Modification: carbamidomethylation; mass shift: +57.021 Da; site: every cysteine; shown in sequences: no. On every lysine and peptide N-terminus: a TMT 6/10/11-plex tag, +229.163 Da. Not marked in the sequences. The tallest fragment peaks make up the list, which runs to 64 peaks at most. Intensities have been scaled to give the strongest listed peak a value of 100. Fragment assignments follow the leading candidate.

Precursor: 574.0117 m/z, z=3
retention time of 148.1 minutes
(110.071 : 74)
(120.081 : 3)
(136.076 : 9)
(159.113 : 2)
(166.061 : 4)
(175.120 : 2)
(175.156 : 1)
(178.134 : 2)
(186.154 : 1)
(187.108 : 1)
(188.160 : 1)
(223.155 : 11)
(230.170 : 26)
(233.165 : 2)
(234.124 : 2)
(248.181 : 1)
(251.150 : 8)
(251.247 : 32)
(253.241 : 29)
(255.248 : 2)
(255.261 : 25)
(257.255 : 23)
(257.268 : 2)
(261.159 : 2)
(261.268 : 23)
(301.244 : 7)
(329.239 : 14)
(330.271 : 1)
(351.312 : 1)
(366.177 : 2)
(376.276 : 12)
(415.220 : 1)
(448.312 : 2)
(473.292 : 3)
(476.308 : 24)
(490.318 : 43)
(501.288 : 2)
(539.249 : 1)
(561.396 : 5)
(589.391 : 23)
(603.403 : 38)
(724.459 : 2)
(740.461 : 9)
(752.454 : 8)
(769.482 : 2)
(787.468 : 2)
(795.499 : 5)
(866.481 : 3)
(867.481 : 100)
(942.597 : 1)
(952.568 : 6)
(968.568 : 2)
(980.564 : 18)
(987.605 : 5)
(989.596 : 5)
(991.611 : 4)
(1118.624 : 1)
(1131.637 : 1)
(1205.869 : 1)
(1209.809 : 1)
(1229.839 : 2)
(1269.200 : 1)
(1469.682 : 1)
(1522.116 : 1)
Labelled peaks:
376.276 → y1
490.318 → y2
603.403 → y3
740.461 → y4
968.568 → y6
1131.637 → y7
329.239 → b1
476.308 → b2
589.391 → b3
752.454 → b4
867.481 → b5
980.564 → b6
473.292 → y2-NH3
301.244 → a1
448.312 → a2
561.396 → a3
724.459 → a4
952.568 → a6
223.155 → int. LH-CO
233.165 → int. FI-CO
251.150 → int. LH
261.159 → int. FI
366.177 → int. DLH
539.249 → int. FIYD
110.071 → immonium H
120.081 → immonium F
136.076 → immonium Y
230.170 → cleaved tag
Best candidate: VFIYDLHINK (99%)
Formula: C77[13C]8H132N16[15N]2O19
Calculated monoisotopic mass: 1719.0125 Da
Cleavages seen: 9 of 9
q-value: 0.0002
Protein: Dynein intermediate chain 1, axonemal (MGAL_10B006669, A0A8B6GJK9)
Position in protein: 616-625
Taxon: Mytilus galloprovincialis
Neutral mass: 1719.013 Da
Order not fixed by the main ion series: none

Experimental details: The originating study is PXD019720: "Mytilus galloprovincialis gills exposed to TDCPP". The sample was taken from Mytilus galloprovincialis. Conditions of this sample: run type: fraction series; material: gills; mixed conditions: control, solvent control (acetone) and TDCPP 10 µg/L at 7 and 28 days; extract: high pH reversed-phase peptide fraction; fraction: fraction 7. Protease for the digest: trypsin. Measurements were performed with LTQ Orbitrap Elite as the instrument.